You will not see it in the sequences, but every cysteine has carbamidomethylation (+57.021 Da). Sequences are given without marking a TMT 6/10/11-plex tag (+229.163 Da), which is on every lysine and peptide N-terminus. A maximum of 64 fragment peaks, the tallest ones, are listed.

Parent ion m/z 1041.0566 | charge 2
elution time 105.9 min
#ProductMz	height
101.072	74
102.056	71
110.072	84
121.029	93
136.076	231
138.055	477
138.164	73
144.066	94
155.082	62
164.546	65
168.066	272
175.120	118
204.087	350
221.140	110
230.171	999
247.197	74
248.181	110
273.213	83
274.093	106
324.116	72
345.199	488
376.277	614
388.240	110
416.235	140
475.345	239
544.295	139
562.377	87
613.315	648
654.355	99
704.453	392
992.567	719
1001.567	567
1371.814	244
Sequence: DAQS[+79.9663]PLLEVDAASVK
P(correct): 0.99
Mods: phosphorylation on S4; Chemical formula: C82[13C]8H152N19[15N]2O32P; Calculated mass: 2080.0859 Da; Cleavages seen: 7 of 14; Protein's organism: Mus musculus; Neutral mass: 2080.099 Da
What each peak is: y1 at 376.277, y2 at 475.345, y3 at 562.377, y5 at 704.453, b1 at 345.199, b2 at 416.235, b3 at 544.295, b4-H3PO4 at 613.315, a2 at 388.240, Q immonium at 101.072, E immonium at 102.056, cleaved tag at 230.171

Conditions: Sample species: Mus musculus. Urea lysis, trypsin digestion, TMT 6/10-plex labelling, pTyr IP plus IMAC, pSer/pThr motif IP, high-pH fractionation, Fe-NTA; nanoLC-MS/MS on Q Exactive Plus/HF-X Orbitrap, HCD. Experimental condition: method: TMT labelled, phosphopeptide enrichment, LC-MS/MS. Digestion was done with trypsin. The technique used to fragment the peptides was HCD.